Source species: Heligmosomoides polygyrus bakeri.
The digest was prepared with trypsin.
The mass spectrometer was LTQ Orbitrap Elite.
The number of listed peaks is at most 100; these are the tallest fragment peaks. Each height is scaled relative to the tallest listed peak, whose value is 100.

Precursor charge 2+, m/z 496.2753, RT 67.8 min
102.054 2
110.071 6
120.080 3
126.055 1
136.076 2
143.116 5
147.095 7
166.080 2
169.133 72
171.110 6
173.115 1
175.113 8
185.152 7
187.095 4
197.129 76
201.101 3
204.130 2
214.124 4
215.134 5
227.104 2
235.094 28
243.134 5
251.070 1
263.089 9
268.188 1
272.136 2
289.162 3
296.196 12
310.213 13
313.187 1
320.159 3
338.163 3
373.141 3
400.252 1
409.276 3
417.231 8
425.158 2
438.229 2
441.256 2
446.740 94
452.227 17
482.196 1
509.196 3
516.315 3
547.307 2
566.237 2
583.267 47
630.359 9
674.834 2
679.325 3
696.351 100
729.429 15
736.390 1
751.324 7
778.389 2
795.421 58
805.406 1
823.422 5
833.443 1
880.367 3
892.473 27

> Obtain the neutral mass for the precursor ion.
A neutral mass of 990.536 Da follows from (m/z − 1.00728) × 2.

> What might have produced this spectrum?
VPVIMYNR
Chance of being right: 0.99
Competing matches: none

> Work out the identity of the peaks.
{"136.08": "immonium Y", "169.13": "a2", "197.13": "b2", "272.14": "y2-NH3", "289.16": "y2", "296.20": "b3", "310.21": "int PVI", "438.23": "y7-NH3++", "441.26": "int PVIM", "446.74": "y7++", "452.23": "y3", "566.24": "y4-NH3", "583.27": "y4", "679.33": "y5-NH3", "696.35": "y5", "778.39": "y6-NH3", "795.42": "y6", "892.47": "y7"}

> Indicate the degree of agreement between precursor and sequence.
The expected m/z is 496.2733, making the error +4.0 ppm.

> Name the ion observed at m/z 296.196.
That's b3 at m/z 296.196, in other words the first 3 residues (VPV), charge 1+.

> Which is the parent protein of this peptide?
Zinc metalloproteinase (HPBE_LOCUS25469, A0A183GS00), residues 412 to 419; the same sequence is also encoded elsewhere (other genes: 1).